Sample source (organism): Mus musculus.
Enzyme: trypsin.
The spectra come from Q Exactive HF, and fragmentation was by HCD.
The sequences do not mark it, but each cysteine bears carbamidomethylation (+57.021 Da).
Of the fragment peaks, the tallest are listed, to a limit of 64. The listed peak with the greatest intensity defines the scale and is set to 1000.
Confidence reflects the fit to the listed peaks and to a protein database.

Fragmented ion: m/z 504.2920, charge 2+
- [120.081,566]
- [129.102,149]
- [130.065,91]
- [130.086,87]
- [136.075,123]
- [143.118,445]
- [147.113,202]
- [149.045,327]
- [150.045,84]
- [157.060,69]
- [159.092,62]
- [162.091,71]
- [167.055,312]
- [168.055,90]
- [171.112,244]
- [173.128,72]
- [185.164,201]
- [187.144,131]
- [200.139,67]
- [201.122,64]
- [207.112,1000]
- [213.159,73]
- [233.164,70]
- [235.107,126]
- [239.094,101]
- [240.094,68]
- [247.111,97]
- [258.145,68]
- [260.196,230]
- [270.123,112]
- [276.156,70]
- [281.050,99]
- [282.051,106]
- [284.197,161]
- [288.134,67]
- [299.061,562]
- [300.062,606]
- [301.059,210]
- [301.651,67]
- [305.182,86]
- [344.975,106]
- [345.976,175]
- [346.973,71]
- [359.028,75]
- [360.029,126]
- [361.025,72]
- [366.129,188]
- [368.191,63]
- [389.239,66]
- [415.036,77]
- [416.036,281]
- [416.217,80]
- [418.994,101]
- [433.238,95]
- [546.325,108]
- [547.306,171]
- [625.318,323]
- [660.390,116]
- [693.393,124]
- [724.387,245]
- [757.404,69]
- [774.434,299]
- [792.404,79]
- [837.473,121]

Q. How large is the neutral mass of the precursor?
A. The value is 1006.569 Da, the product of (m/z − 1.00728) and 2.

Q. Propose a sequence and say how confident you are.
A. GLLVSYDLK, 0.99

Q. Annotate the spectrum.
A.
| m/z | ion |
|---|---|
| 147.113 | y1 |
| 260.196 | y2 |
| 625.318 | y5 |
| 724.387 | y6 |
| 837.473 | y7 |
| 171.112 | b2 |
| 284.197 | b3 |
| 129.102 | y1-H2O |
| 130.086 | y1-NH3 |
| 143.118 | a2 |
| 366.129 | int SYD |
| 136.075 | immonium Y |